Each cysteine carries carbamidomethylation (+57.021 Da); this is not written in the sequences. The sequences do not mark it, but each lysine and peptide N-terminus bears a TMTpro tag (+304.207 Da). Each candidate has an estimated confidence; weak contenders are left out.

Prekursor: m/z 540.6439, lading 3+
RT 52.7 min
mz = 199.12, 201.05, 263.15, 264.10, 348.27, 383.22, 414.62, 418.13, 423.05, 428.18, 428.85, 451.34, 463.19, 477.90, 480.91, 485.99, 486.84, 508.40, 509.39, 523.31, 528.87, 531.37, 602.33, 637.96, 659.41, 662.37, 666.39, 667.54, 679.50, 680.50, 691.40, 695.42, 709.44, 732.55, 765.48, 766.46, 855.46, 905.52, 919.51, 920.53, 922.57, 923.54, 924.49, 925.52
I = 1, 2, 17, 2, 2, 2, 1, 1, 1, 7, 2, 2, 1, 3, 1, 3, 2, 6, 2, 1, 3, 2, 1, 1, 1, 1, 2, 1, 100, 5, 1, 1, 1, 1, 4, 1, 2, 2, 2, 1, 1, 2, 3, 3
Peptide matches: {"YVVVCKPM(ox)": "98%"}
Monoisotopic mass: 1618.9072 Da
Share of listed intensity explained: 69%
Bond coverage: 4 of 7
Residues the ladder does not order: Y1-V3, P7-M8
Peak identities: y2 (263.15), y4++ (428.18), y5++ (477.90), b3 (666.39), b3 iso1 (667.54), b6++ (679.50), b4 (765.48), b4 iso1 (766.46), b5 (925.52)

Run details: Sample: Homo sapiens. Retina punches were lysed in SDS/TEAB by bead beating and sonication, then S-Trap trypsin digested and TMTpro 16-plex labelled. The mixture was split into 20 online high-pH fractions, then run on low-pH 140-min RP LC on an Orbitrap Eclipse with SPS-MS3. Recorded for this sample: material: retina (macular punch inferior to fovea); mixed in multiplex: post-mortem interval 12 h and 18 h, 7 donors; fraction: high pH fraction 30% acetonitrile. The protein sample was treated with trypsin for digestion. MS2 spectra: CID, acquired on Orbitrap Eclipse. Expect fragment mass errors of up to 0.5 m/z.